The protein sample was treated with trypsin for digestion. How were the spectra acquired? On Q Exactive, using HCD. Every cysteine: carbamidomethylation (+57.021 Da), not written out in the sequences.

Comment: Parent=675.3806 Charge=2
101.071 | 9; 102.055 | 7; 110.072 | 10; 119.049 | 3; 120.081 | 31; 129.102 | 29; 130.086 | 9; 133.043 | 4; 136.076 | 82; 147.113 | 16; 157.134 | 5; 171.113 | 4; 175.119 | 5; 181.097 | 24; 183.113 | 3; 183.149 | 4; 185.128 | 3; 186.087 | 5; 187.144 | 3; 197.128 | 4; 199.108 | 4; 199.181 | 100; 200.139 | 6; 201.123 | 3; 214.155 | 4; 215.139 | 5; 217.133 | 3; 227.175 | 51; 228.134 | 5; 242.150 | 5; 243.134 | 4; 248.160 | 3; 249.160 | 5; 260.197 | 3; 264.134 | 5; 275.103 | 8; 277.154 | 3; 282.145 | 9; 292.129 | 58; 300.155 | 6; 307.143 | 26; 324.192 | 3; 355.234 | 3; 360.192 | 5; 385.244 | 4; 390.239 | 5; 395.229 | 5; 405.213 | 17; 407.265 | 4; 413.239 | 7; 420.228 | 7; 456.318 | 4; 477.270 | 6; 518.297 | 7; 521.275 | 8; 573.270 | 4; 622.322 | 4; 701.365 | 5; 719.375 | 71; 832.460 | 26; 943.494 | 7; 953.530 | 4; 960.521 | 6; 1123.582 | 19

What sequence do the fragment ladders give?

The 2+ precursor ion, m/z 675.3806, has neutral mass 1348.747 Da.

Stepping through the y ions from the C-terminus, beginning from water plus a proton (19.018):
y1 147.113: +128.095 = K
y2 307.143: +160.030 = C(+57.02)
y3 420.228: +113.085 = L/I
y4 521.275: +101.047 = T
y5 622.322: +101.047 = T
y6 719.375: +97.053 = P
y7 832.460: +113.085 = L/I
y8 960.521: +128.061 = Q
y9 1123.582: +163.061 = Y
Spacing between the final y ion and MH+: 226.17 = maybe L/I + L/I

From the N-terminus, the b series, with one proton (1.007) as its origin:
b2 227.175: +226.168 = maybe L/I + L/I
b3 390.239: +163.064 = Y
b4 518.297: +128.058 = Q

What the steps support is {226.168}YQLPTTLCK; they leave the rest open. I and L are not distinguished.

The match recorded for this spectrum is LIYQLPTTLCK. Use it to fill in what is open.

The gap of 226.168 is LI, calculated 226.168.
Its calculated mass is 1348.742 Da, and the precursor gives 1348.747.

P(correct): 99%
Identified fragments: {"101.07": "Imm-Q", "129.10": "y1-18", "130.09": "y1-17", "133.04": "Imm-C(cam)", "136.08": "Imm-Y", "147.11": "y1", "171.11": "int PT-28", "181.10": "int PT-18", "187.14": "int TL-28", "197.13": "int TL-18", "199.11": "int PT", "199.18": "a2", "214.16": "int QL-28", "215.14": "int TL", "227.18": "b2", "242.15": "int QL", "249.16": "int IY-28", "264.13": "int YQ-28", "277.15": "int IY", "282.15": "int PTT-18", "292.13": "int YQ", "300.16": "int PTT", "307.14": "y2", "360.19": "y6^2", "390.24": "b3", "405.21": "int IYQ", "413.24": "int LPTT", "420.23": "y3", "518.30": "b4", "521.28": "y4", "573.27": "int PTTLC", "622.32": "y5", "701.37": "y6-18", "719.38": "y6", "832.46": "y7", "943.49": "y8-17", "960.52": "y8", "1123.58": "y9"}